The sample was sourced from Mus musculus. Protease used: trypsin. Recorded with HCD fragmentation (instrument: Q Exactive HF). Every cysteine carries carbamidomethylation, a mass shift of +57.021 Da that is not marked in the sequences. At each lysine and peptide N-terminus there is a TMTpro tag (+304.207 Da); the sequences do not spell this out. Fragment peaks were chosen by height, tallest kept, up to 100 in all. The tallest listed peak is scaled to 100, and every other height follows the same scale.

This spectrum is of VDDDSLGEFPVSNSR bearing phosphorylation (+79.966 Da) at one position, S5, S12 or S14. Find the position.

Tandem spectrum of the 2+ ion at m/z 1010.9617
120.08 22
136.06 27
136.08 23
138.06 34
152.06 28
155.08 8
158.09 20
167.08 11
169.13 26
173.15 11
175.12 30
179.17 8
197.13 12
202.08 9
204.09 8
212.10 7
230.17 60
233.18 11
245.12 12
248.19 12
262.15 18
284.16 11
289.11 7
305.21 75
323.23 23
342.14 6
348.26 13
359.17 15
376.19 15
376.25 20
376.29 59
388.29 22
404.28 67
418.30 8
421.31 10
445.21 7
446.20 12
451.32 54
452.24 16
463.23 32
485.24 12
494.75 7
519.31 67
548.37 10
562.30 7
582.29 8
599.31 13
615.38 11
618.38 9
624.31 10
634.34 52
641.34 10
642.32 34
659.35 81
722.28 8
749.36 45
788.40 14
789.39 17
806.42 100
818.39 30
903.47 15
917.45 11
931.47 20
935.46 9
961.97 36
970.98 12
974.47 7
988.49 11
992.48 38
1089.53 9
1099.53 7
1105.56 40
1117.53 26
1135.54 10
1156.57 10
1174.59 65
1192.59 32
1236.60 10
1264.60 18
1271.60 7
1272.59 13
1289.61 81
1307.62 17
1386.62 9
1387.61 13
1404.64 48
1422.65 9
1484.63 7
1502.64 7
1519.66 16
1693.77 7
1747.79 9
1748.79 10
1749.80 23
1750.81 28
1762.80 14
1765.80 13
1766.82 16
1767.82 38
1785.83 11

Putting the modification on S5 matches y6 at 659.35, y7 at 806.42 and y10 at 1105.56; putting it on S12 does not. S5 accounts for y6 at 659.35, y7 at 806.42 and y10 at 1105.56, which S14 cannot do. Result: site S5, VDDDS[+79.9663]LGEFPVSNSR.

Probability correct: 99%
Matched peaks:
120.08: imm(F)
158.09: y1-NH3
169.13: int. PV-CO
175.12: y1
197.13: int. PV
202.08: int. SN
245.12: y2-NH3
262.15: y2
284.16: int. PVS
289.11: int. SNS
305.21: intact tag
359.17: y3-NH3
376.19: y3
376.29: a1
404.28: b1
445.21: y4-H2O
446.20: y4-NH3
463.23: y4
485.24: int. PVSNS
519.31: b2
562.30: y5
634.34: b3
641.34: y6-H2O
642.32: y6-NH3
659.35: y6
749.36: b4
788.40: y7-H2O
789.39: y7-NH3
806.42: y7
818.39: b5-H3PO4
917.45: y8-H2O
931.47: b6-H3PO4
935.46: y8
961.97: parent-H3PO4++
974.47: y9-H2O
988.49: b7-H3PO4
992.48: y9
1105.56: y10
1117.53: b8-H3PO4
1174.59: y11-H3PO4
1264.60: b9-H3PO4
1289.61: y12-H3PO4
1404.64: y13-H3PO4
1519.66: y14-H3PO4